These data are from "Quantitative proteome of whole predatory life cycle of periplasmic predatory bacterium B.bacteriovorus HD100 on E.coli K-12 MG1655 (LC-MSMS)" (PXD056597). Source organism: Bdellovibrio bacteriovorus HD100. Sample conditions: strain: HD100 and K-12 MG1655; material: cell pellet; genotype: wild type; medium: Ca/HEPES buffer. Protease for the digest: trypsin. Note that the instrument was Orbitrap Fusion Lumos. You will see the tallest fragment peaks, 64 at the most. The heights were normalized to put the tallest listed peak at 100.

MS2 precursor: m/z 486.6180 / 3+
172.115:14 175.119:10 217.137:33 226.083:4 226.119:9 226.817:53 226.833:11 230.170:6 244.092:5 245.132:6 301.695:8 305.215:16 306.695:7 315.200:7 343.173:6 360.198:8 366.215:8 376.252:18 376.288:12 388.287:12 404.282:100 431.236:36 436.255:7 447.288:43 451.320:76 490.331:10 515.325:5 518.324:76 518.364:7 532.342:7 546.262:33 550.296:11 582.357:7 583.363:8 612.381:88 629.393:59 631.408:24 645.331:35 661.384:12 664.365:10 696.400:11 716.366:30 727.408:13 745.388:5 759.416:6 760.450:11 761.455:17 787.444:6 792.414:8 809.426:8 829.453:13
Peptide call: (tmtpro)-VPQLAVDAQGR
Chance of being right: 0.99
PTMs: a TMTpro tag on the N-terminus; Theoretical neutral mass: 1456.8323 Da; Matched intensity: 35%; Bond coverage: 8 of 10; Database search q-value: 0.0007; Protein: Cell wall surface anchor family protein (Bd0704, Q6MPY4); Organism: Bdellovibrio bacteriovorus; Observed mass: 1456.832 Da; Order taken from the database: P2-Q3, Q9-G10
Ion assignments: y1 (175.12), cleaved tag (305.22), y3-NH3 (343.17), y3 (360.20), a1 (376.29), b1 (404.28), y4 (431.24), y5 (546.26), b3 (629.39), y6 (645.33), y7 (716.37), y8 (829.45)
Probably co-isolated: (tmtpro)-AAALENMK(tmtpro) (3+), giving b2 (447.29), y1 (451.32), b3 (518.32), y2 (582.36), b4 (631.41), y3 (696.40), b5 (760.45)